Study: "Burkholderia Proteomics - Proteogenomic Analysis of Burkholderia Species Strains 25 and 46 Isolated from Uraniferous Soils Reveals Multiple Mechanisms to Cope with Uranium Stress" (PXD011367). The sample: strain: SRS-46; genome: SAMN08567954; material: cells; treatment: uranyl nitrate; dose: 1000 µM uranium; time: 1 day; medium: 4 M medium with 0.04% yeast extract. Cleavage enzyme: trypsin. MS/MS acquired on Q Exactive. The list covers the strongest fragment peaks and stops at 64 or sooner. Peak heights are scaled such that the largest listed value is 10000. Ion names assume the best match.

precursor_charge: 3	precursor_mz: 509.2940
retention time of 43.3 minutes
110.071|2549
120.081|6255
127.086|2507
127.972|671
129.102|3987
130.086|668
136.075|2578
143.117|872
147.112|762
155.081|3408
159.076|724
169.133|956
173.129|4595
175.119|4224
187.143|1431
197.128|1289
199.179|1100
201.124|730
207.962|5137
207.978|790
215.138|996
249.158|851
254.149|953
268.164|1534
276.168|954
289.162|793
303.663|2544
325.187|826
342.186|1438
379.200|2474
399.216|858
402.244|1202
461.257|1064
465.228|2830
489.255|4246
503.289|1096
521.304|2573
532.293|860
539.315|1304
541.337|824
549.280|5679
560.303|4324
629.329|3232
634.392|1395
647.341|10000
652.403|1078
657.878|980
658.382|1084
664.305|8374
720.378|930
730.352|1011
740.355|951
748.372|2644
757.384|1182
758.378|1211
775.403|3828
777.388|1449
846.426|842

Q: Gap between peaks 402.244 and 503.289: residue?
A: The spacing of 101.045 matches threonine (T), whose residue mass is 101.048.

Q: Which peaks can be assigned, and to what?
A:
127.09	a2
155.08	b2
175.12	y1
254.15	b3
268.16	int PVA
289.16	y2
325.19	b4
379.20	y7-H2O^2
402.24	y3
503.29	y4
521.30	b6-H2O
539.32	b6
560.30	y5
629.33	y6-H2O
634.39	b7-H2O
647.34	y6
652.40	b7
757.38	y7-H2O
758.38	y7-NH3
775.40	y7

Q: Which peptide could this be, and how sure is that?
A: GPVATILVQSGTLNR (0.99)

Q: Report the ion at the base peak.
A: The annotation at m/z 647.341 is y6, which stands for the last 6 residues (SGTLNR), charge 1+.